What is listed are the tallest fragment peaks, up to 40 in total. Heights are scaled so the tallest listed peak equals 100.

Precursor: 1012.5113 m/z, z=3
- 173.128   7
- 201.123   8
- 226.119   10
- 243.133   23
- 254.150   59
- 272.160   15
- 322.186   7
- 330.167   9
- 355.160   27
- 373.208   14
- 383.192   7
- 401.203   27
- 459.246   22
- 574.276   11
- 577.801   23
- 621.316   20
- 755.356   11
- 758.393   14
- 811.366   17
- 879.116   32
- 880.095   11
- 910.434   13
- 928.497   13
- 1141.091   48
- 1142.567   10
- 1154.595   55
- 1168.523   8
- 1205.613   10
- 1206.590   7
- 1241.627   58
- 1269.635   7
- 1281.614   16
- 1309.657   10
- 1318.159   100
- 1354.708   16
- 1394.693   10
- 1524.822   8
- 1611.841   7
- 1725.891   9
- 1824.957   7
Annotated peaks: 322.186 = y2, 459.246 = y3, 574.276 = y4, 758.393 = y6, 928.497 = y8, 1154.595 = y10, 577.801 = y10(2+), 1241.627 = y11, 621.316 = y11(2+), 1354.708 = y12, 1524.822 = y14, 1611.841 = y15, 1725.891 = y16, 1824.957 = y17, 1141.091 = y21(2+), 1205.613 = y22(2+), 1269.635 = y24(2+), 1318.159 = y25(2+), 272.160 = b3, 401.203 = b4, 755.356 = b8, 1309.657 = y25-NH3(2+), 254.150 = b3-H2O, 383.192 = b4-H2O, 373.208 = a4, 173.128 = int(SL-CO), 201.123 = int(SL), 226.119 = int(PGA), 243.133 = int(LE), 330.167 = int(SLE), 355.160 = int(EPGA)
Match: ASLEPGAEPEMVVNSGLISPEGLAIDHFR
Chance of being right: 0.99
Modifications: none
Monoisotopic mass: 3034.5070 Da
Mass error: +1.7 ppm
Cleavages seen: 17 of 28
Protein match: Nidogen-2 (NID2, A7E306)
Protein positions: 1100-1128
Observed mass: 3034.512 Da

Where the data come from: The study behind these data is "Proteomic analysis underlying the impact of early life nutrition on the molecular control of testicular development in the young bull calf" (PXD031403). The material is from Bos taurus. The sample: material: testes parenchyma. The peptides result from digestion with trypsin. Measured on Q Exactive (HCD).